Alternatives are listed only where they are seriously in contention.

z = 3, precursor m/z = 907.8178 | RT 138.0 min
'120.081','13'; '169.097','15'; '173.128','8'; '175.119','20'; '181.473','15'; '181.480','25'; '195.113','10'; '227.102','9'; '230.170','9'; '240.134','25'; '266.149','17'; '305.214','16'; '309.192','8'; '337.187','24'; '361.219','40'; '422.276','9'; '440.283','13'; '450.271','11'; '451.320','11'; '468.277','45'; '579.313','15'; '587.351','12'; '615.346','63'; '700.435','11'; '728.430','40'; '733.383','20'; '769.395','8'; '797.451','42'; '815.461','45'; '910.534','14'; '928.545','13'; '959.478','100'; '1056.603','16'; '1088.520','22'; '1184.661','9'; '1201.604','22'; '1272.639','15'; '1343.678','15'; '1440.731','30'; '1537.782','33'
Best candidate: (tmtpro)-YFISLQQPPAALEPESAVDVSR [0.99]
Elemental formula: C117[13C]7H194N28[15N]2O38
Monoisotopic mass: 2720.4346 Da
Share of listed intensity explained: 90%
Protein match: E3 ubiquitin-protein ligase RNF25 (Rnf25, Q9QZR0)
Residues: 258-279
Taxon: Mus musculus
Measured neutral mass: 2720.432 Da
Matched peaks: 120.08 is immonium F; 169.10 is internal-PA; 175.12 is y1; 195.11 is internal-PP; 227.10 is internal-EP; 240.13 is internal-PAA; 266.15 is internal-PPA; 305.21 is intact tag; 337.19 is internal-PPAA; 361.22 is y3; 440.28 is a1; 450.27 is internal-PPAAL; 468.28 is b1; 579.31 is internal-PPAALE; 587.35 is a2; 615.35 is b2; 700.44 is a3; 728.43 is b3; 733.38 is y7; 769.40 is y15(2+); 797.45 is b4-H2O; 815.46 is b4; 910.53 is b5-H2O; 928.55 is b5; 959.48 is y9; 1056.60 is b6; 1088.52 is y10; 1184.66 is b7; 1201.60 is y11; 1272.64 is y12; 1343.68 is y13; 1440.73 is y14; 1537.78 is y15

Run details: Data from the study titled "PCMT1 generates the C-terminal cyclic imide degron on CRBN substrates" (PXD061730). The study's record names Homo sapiens and Mus musculus. Conditions of this sample: run type: fraction series; material: hippocampus; tmt channels: wild type and Crbn knockout mice (4 each); fraction: 14. The enzyme used for digestion was trypsin. The peptide ions were fragmented by HCD; the mass spectrometer was Orbitrap Eclipse.